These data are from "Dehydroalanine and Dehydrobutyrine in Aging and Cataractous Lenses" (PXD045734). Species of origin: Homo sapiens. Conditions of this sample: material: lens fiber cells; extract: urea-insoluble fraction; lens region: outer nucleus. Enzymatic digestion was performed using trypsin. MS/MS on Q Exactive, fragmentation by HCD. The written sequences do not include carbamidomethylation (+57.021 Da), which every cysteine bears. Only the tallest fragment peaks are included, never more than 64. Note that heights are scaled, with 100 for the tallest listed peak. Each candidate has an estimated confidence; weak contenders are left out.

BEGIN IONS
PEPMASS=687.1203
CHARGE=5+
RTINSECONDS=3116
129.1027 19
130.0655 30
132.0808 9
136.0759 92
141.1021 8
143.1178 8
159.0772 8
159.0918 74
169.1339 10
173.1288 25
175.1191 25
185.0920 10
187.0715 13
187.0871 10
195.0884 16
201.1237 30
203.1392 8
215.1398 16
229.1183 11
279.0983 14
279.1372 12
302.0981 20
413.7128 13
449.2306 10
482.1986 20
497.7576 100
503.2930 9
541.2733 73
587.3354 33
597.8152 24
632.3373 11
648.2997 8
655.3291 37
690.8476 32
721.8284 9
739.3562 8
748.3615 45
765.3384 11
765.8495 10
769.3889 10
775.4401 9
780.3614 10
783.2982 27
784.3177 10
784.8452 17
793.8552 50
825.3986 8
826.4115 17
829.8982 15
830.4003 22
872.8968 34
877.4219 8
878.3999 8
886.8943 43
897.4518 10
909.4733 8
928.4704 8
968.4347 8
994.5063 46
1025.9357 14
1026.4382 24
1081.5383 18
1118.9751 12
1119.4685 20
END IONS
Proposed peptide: HGESAWN(+0.98)LENRFSGWYDADLSPAGHEEAKR isolated at M+1 (leaning, 80%); else HGESAWNLEN(+0.98)RFSGWYDADLSPAGHEEAKR isolated at M+1 (doubtful, 10%)
Source protein: Phosphoglycerate mutase 1 (PGAM1, P18669)
Annotation, taking the likeliest candidate:
* 175.1191 = y1
* 503.2930 = y4
* 632.3373 = y5
* 769.3889 = y6
* 826.4115 = y7
* 413.7128 = y7(2+)
* 897.4518 = y8
* 449.2306 = y8(2+)
* 994.5063 = y9
* 497.7576 = y9(2+)
* 1081.5383 = y10
* 541.2733 = y10(2+)
* 597.8152 = y11(2+)
* 655.3291 = y12(2+)
* 690.8476 = y13(2+)
* 748.3615 = y14(2+)
* 829.8982 = y15(2+)
* 195.0884 = b2
* 482.1986 = b5
* 783.2982 = b7
* 648.2997 = b11(2+)
* 721.8284 = b12(2+)
* 765.3384 = b13(2+)
* 793.8552 = b14(2+)
* 886.8943 = b15(2+)
* 968.4347 = b16(2+)
* 1025.9357 = b17(2+)
* 1118.9751 = b19(2+)
* 739.3562 = y14-H2O(2+)
* 784.8452 = b14-H2O(2+)
* 159.0772 = int SA
* 173.1288 = int LS-CO
* 185.0920 = int SP
* 187.0715 = int GE
* 201.1237 = int LS
* 229.1183 = int N(+0.98)L
* 279.0983 = int YD
* 302.0981 = int DAD
* 136.0759 = immonium Y
* 159.0918 = immonium W
* 830.4003 = y15(2+) 13C
* 1026.4382 = b17(2+) 13C
* 1119.4685 = b19(2+) 13C